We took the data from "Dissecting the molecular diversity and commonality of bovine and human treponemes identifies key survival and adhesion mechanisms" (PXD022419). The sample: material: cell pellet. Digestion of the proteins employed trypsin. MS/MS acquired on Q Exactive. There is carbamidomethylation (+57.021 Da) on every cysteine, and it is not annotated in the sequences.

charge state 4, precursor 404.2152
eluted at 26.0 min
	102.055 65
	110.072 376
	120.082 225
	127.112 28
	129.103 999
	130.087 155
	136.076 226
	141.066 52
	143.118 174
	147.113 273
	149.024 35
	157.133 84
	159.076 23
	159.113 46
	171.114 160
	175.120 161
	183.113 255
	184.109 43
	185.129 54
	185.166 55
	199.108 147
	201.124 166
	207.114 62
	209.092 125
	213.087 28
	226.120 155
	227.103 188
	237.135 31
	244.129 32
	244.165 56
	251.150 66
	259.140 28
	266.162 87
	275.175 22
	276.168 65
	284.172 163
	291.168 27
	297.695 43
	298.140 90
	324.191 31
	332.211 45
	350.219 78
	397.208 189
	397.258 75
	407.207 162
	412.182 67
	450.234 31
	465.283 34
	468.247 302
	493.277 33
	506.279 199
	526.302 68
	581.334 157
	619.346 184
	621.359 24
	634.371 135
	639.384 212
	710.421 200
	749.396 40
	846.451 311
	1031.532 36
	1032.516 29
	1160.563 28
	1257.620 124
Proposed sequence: IDKPEANPDKVMTR
Confidence in the match: 99%
Could also be: none close
Modified residues: none
Formula: C68H116N20O23S
Monoisotopic mass: 1612.8243 Da
Precursor mass error: +4.6 ppm
Explained intensity: 19%
Backbone bonds with an ion: 10 of 13
Residues the ladder does not order: I1-K3, A6-N7
Fragment matches: y1 = 175.120, y2 = 276.168, y3 = 407.207, y4 = 506.279, y5 = 634.371, y6 = 749.396, y7 = 846.451, y9 = 1031.532, y10 = 1160.563, y11 = 1257.620, y2-NH3 = 259.140, a2 = 201.124, immonium E = 102.055